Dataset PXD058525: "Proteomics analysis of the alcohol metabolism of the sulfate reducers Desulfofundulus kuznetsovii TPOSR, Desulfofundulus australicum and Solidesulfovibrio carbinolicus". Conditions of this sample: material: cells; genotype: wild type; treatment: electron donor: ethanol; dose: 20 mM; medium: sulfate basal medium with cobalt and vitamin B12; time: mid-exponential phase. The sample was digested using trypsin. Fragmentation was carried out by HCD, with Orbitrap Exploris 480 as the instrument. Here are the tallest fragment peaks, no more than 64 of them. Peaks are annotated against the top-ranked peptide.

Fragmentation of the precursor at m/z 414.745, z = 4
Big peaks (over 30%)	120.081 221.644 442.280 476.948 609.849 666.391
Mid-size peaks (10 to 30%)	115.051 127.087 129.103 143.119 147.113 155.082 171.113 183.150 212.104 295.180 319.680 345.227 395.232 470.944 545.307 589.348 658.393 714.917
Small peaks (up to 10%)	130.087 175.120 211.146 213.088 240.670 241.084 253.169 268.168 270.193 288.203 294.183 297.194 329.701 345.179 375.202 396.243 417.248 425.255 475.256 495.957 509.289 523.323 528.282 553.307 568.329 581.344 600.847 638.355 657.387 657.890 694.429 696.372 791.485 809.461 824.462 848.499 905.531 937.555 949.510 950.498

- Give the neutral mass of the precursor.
  Mass (neutral) 1654.951 Da, computed as (m/z − 1.00728) × 4.

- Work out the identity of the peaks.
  [(147.113, "y1"), (294.183, "y2"), (395.232, "y3"), (523.323, "y4"), (638.355, "y5"), (319.680, "y5²⁺"), (949.510, "y8"), (475.256, "y8²⁺"), (553.307, "y9²⁺"), (609.849, "y10²⁺"), (666.391, "y11²⁺"), (714.917, "y12²⁺"), (476.948, "y12³⁺"), (495.957, "y13³⁺"), (171.113, "b2"), (129.103, "y1-H2O"), (130.087, "y1-NH3"), (600.847, "y10-H2O²⁺"), (657.387, "y11-H2O²⁺"), (345.227, "b7-H2O²⁺"), (143.119, "a2"), (115.051, "int. GG"), (127.087, "int. GP-CO"), (155.082, "int. GP"), (183.150, "int. PL-CO"), (211.146, "int. PL"), (212.104, "int. GGP"), (268.168, "int. GPL"), (270.193, "int. LR"), (345.179, "int. DKT"), (120.081, "immonium F"), (657.890, "y11-H2O²⁺ isotope")]

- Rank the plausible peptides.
  LGGPLLRPVDDKTFK
Estimated probability: 99%

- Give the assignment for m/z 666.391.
  The ion observed at m/z 666.391 is y11²⁺. It represents the last 11 residues (LLRPVDDKTFK), charge 2+.